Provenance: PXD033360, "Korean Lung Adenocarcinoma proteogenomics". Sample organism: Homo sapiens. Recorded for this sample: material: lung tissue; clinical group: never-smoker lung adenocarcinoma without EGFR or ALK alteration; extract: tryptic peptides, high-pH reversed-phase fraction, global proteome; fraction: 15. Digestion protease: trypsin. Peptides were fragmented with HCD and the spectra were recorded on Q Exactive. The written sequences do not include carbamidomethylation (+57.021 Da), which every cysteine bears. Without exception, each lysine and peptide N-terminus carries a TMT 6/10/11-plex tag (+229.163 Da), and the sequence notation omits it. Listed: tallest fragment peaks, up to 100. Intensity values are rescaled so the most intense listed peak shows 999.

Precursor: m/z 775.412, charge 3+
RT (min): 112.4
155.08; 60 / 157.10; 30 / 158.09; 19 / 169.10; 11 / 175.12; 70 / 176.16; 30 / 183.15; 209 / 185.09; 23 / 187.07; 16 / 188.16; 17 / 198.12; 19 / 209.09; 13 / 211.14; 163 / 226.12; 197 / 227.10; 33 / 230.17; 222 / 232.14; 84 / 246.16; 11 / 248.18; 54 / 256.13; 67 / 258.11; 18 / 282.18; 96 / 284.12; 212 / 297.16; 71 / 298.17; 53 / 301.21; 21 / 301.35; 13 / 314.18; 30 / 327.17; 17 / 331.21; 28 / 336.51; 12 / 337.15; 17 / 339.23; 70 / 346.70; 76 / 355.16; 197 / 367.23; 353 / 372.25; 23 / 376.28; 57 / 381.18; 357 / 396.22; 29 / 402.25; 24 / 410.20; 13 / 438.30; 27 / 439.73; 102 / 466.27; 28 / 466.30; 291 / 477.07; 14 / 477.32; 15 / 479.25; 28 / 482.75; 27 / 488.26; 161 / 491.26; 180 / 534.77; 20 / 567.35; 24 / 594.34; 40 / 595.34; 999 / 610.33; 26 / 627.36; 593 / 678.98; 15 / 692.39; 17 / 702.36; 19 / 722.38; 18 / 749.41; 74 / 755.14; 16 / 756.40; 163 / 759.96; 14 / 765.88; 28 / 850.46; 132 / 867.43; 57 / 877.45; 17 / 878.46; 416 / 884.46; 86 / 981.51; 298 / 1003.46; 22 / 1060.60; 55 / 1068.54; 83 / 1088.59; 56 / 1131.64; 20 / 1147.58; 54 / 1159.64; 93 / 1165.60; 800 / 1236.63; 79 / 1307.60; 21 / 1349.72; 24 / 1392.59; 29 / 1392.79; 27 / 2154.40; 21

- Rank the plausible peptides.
  #1 HVEPGEPLAPSPQEPQAVGR - very high, 99%

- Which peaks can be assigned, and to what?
  m/z 155.08: internal PG
m/z 157.10: internal VG
m/z 158.09: y1-NH3
m/z 169.10: internal AP
m/z 175.12: y1
m/z 183.15: internal PL-CO
m/z 185.09: internal PS
m/z 187.07: internal GE
m/z 198.12: internal PQ-CO
m/z 209.09: internal EP-H2O
m/z 211.14: internal PL
m/z 226.12: internal PQ
m/z 227.10: internal EP
m/z 230.17: cleaved tag
m/z 232.14: y2
m/z 256.13: internal APS
m/z 258.11: internal QE
m/z 282.18: internal PLA
m/z 284.12: internal EPG
m/z 297.16: internal PQA
m/z 298.17: b3²⁺
m/z 314.18: y6²⁺
m/z 331.21: y3
m/z 337.15: internal PQE-H2O
m/z 339.23: a1
m/z 346.70: b4²⁺
m/z 355.16: internal PQE
m/z 367.23: b1
m/z 381.18: internal PGEP
m/z 396.22: internal PQAV
m/z 402.25: y4
m/z 410.20: internal PSPQ
m/z 438.30: a2
m/z 439.73: b6²⁺
m/z 466.27: internal PLAPS
m/z 466.30: b2
m/z 479.25: b7-H2O²⁺
m/z 482.75: y9-NH3²⁺
m/z 488.26: b7²⁺
m/z 491.26: y9²⁺
m/z 534.77: y10²⁺
m/z 567.35: a3
m/z 595.34: b3
m/z 610.33: y6-NH3
m/z 627.36: y6
m/z 692.39: b4
m/z 749.41: b5
m/z 756.40: y7
m/z 850.46: a6
m/z 867.43: y8-NH3
m/z 878.46: b6
m/z 884.46: y8
m/z 981.51: y9
m/z 1060.60: a8
m/z 1068.54: y10
m/z 1088.59: b8
m/z 1131.64: a9
m/z 1147.58: y11-H2O
m/z 1159.64: b9
m/z 1165.60: y11
m/z 1236.63: y12
m/z 1349.72: y13

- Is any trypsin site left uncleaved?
  Count: 0.

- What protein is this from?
  Cell growth regulator with EF hand domain protein 1 (CGREF1, Q99674), residues 149 to 168.

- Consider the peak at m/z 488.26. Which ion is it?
  Peak m/z 488.26 -> b7²⁺: the first 7 residues (HVEPGEP), charge 2+.